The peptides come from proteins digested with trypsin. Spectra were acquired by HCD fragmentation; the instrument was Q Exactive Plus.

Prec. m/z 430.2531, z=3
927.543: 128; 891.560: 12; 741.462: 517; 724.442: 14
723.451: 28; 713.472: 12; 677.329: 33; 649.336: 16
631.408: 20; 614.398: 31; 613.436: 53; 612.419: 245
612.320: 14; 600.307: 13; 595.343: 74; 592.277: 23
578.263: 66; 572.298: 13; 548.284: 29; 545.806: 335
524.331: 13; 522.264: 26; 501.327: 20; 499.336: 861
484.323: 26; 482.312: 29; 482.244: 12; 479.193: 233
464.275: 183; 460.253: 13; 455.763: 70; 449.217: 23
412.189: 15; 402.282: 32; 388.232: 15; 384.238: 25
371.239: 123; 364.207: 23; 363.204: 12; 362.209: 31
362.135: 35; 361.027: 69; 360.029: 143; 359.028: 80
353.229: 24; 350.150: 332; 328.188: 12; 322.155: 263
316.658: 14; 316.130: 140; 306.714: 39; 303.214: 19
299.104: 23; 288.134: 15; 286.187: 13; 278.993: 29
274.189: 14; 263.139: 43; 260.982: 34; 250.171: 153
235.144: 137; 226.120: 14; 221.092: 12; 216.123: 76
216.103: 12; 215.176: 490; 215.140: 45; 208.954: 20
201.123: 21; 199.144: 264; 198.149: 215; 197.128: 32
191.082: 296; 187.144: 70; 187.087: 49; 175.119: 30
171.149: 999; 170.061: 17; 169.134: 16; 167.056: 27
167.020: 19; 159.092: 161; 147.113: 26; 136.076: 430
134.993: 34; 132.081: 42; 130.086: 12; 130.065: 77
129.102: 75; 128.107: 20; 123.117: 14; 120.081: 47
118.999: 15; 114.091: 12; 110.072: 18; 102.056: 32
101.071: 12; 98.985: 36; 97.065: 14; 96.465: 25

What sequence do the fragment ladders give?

Given a precursor m/z of 430.2531 and a charge of 3+, the neutral mass equals 1287.737 Da.

y ions read from the C-terminal end; the starting point is water plus a proton (19.018):
y1 147.113: +128.095 = K
y2 303.214: +156.101 = R
y3 402.282: +99.068 = V
y4 499.336: +97.054 = P
y5 612.419: +113.083 = L/I
y6 741.462: +129.043 = E
y7 927.543: +186.081 = W
Remainder from the last y ion to MH+: 361.20 = an unresolved gap

For the b series, read from the N-terminus and start from a proton (1.007):
b2 199.144: +198.137 = a gap consistent with V + V
b3 362.209: +163.065 = Y
b4 548.284: +186.075 = W
b5 677.329: +129.045 = E

Putting the steps together: <gap 198.137>YWELPVRK. This is not a full sequence. L stands for leucine or isoleucine, which have the same mass.

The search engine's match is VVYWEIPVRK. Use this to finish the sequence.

198.137 Da is VV, whose residues add up to 198.137.
The peptide's calculated mass is 1287.734 Da.

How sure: 0.99
Explained peaks: imm. E = 102.056 | y1-H2O = 129.102 | y1-NH3 = 130.086 | imm. Y = 136.076 | y1 = 147.113 | imm. W = 159.092 | internal PV-CO = 169.134 | a2 = 171.149 | internal PV = 197.128 | b2 = 199.144 | internal VY-CO = 235.144 | y4++ = 250.171 | internal VY = 263.139 | y2-NH3 = 286.187 | internal WE-CO = 288.134 | y2 = 303.214 | y5++ = 306.714 | internal WE = 316.130 | internal YW-CO = 322.155 | internal YW = 350.150 | internal PVR = 353.229 | b3 = 362.209 | y8+++ = 364.207 | y6++ = 371.239 | y3 = 402.282 | internal VYW = 449.217 | y7-NH3++ = 455.763 | y7++ = 464.275 | internal YWE = 479.193 | y4-NH3 = 482.312 | y4 = 499.336 | y8++ = 545.806 | b4 = 548.284 | internal VYWE = 578.263 | internal YWEI = 592.277 | y9++ = 595.343 | y5 = 612.419 | a5 = 649.336 | b5 = 677.329 | y6-H2O = 723.451 | y6-NH3 = 724.442 | y6 = 741.462 | y7 = 927.543